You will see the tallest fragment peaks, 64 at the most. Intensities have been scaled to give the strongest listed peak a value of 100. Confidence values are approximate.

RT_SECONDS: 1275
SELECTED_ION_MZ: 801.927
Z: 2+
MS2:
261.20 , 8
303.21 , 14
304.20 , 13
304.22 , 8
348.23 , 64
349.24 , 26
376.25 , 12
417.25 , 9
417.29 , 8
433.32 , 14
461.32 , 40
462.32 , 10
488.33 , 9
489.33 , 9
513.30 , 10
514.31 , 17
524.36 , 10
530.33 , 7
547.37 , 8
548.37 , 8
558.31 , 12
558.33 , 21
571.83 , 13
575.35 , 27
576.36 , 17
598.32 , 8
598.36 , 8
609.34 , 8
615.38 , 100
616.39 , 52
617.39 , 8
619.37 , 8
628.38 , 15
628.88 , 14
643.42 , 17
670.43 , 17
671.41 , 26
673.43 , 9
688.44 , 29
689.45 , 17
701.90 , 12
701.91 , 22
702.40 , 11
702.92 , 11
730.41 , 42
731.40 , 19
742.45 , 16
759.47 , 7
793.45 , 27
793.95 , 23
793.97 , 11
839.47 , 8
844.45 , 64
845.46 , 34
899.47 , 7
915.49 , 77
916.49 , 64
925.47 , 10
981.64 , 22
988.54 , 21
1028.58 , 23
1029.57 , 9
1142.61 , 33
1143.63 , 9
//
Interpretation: SLFLNLANDPTIER
P(correct): 0.99
Other candidates: none close
Modifications: none | Calculated mass: 1601.8413 Da | Protein: V-type proton ATPase subunit B (VMA2, P16140) | Species: Saccharomyces cerevisiae | Residues the ladder does not order: S1-L2, P10-T11, E13-R14
Fragment ions:
  615.38 y_5
  915.49 y_8
  348.23 b_3
  844.45 y_7
  616.39 y_5 M+1
  730.41 y_6
  461.32 b_4
  845.46 y_7 M+1
  1142.61 y_10
  688.44 b_6
  575.35 b_5
  671.41 b_6-NH3
  1028.58 y_9
  701.91 y_12^2
  558.33 b_5-NH3
  988.54 b_9
  731.40 y_6 M+1
  689.45 b_6 M+1
  670.43 b_6-H2O
  742.45 b_7-NH3
  628.38 y_11^2
  433.32 a_4
  571.83 y_10^2
  304.20 y_2
  462.32 b_4 M+1
  1143.63 y_10 M+1
  1029.57 y_9 M+1
  417.25 y_3
  547.37 a_5
  598.32 y_5-NH3
  759.47 b_7

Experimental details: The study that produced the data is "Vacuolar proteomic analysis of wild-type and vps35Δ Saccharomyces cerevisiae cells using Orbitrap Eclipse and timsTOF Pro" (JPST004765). Organism of origin: Saccharomyces cerevisiae. Conditions of this sample: strain: BY4741; material: isolated vacuoles; genotype: vps35 deletion; time: stationary phase. Cleaved with trypsin. Fragment m/z values are accurate only to about 0.5.